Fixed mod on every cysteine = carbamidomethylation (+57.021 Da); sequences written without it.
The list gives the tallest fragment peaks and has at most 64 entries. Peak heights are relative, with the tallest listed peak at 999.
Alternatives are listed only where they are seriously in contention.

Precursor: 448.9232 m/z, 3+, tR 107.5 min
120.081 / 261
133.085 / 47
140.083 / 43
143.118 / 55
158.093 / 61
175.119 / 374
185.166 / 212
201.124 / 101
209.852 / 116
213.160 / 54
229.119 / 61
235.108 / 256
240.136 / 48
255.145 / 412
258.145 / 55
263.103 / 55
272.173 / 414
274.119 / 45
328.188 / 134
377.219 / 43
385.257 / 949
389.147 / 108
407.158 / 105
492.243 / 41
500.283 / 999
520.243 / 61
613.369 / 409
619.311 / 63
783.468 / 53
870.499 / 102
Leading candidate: IVDFSGLLDLPR (99%)
Molecular formula: C62H101N15O18 | Mass error: +2.1 ppm | Share of listed intensity explained: 90% | Cleavages seen: 10 of 11 | Observed mass: 1343.748 Da | Order taken from the database: I1-V2
Labelled peaks:
y1: 175.119
y2: 272.173
y3: 385.257
y4: 500.283
y5: 613.369
y7: 783.468
y8: 870.499
b2: 213.160
b3: 328.188
b6: 619.311
y1-NH3: 158.093
y2-NH3: 255.145
a2: 185.166
LD-CO internal: 201.124
LD internal: 229.119
FS internal: 235.108
SGL-H2O internal: 240.136
SGL internal: 258.145
DF internal: 263.103
DFSG internal: 407.158
Imm-F: 120.081

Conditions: Source organism: Toxoplasma gondii RH. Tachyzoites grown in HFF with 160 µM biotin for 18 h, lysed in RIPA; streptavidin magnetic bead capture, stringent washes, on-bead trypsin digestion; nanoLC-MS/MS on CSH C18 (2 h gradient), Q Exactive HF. Sample details: strain: RH; material: tachyzoites (purified from human foreskin fibroblasts); treatment: biotin 160 µM; time: 18 h; medium: D10 medium on human foreskin fibroblasts; extract: streptavidin pull-down of biotinylated proteins, on-bead trypsin digest. Proteins were cut into peptides with trypsin.